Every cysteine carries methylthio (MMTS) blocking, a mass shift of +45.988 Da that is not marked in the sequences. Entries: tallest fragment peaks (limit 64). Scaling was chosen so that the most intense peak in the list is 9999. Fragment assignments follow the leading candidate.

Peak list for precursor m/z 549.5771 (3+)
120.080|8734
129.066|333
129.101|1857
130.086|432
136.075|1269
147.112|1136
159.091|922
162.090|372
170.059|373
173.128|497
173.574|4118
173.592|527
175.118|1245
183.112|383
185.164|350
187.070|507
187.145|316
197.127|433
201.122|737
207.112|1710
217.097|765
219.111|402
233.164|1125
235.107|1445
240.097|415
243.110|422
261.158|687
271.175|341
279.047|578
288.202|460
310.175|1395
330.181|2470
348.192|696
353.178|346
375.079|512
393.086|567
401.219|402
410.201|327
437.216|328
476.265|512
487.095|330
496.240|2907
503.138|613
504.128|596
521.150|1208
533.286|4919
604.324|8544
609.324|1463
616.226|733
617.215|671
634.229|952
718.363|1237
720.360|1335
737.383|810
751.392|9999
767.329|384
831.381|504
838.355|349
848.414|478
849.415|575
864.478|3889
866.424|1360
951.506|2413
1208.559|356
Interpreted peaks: {"y1": 147.112, "y2": 310.175, "y4": 496.240, "y5": 609.324, "y6": 737.383, "y7": 866.424, "b2": 243.110, "b4": 521.150, "b5": 634.229, "y1-18": 129.101, "y1-17": 130.086, "y6-17": 720.360, "y7-18": 848.414, "b3-17": 375.079, "b4-18": 503.138, "b4-17": 504.128, "b5-18": 616.226, "b5-17": 617.215, "F immonium": 120.080, "Y immonium": 136.075}
Sequences that fit:
- QNCELFEQLGEYK - near certain
Mods: only the fixed ones
Molecular formula: C71H107N17O24S2
Bond coverage: 9 of 12
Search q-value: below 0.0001

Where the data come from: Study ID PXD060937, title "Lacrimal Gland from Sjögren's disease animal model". The specimen is from Mus musculus. Sample conditions: material: lacrimal gland; strain: BALB/c; health: healthy control; time: 38 weeks of age; extract: urea lysate, S-Trap tryptic digest. Proteolysis was carried out with trypsin. Precursors were fragmented using HCD; instrument: Orbitrap Fusion ETD.